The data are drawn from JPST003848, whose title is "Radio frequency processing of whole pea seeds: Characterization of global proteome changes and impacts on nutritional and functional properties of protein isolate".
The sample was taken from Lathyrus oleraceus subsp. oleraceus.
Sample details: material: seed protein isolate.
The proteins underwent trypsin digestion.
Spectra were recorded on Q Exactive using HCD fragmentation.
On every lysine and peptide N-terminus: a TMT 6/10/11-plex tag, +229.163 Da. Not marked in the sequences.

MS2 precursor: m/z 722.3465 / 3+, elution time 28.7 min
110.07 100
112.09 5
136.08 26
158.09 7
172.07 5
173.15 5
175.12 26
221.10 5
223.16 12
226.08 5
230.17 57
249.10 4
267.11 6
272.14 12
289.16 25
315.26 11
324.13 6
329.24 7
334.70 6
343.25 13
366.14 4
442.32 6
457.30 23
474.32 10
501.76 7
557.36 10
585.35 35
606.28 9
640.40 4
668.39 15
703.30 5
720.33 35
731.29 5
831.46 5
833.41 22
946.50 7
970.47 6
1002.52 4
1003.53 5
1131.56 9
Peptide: INQM[Oxidation]YNGEHINSTENR [99%]
Modified residues: oxidation on M4
Monoisotopic mass: 2164.0170 Da
Precursor error: +0.3 ppm
Matched intensity: 85%
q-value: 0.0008
From protein: Glucose-6-phosphate isomerase (KIW84_011990, A0A9D5BGD5)
Location: 78-93
Stretches of unproven order: M4-E8, S12-E14
Assigned peaks: y1 = 175.12, y2 = 289.16, y5 = 606.28, y6 = 720.33, y7 = 833.41, y8 = 970.47, b1 = 343.25, b2 = 457.30, b3 = 585.35, y1-NH3 = 158.09, y2-NH3 = 272.14, y6-NH3 = 703.30, b4-CH4SO = 668.39, b5-CH4SO = 831.46, b7-CH4SO = 1002.52, b8-CH4SO = 1131.56, a1 = 315.26, a3 = 557.36, internal-NG = 172.07, internal-EH-H2O = 249.10, internal-EH = 267.11, internal-GEH = 324.13, imm. H = 110.07, imm. R-NH3 = 112.09, imm. Y = 136.08, intact tag = 230.17, b7-CH4SO M+1 = 1003.53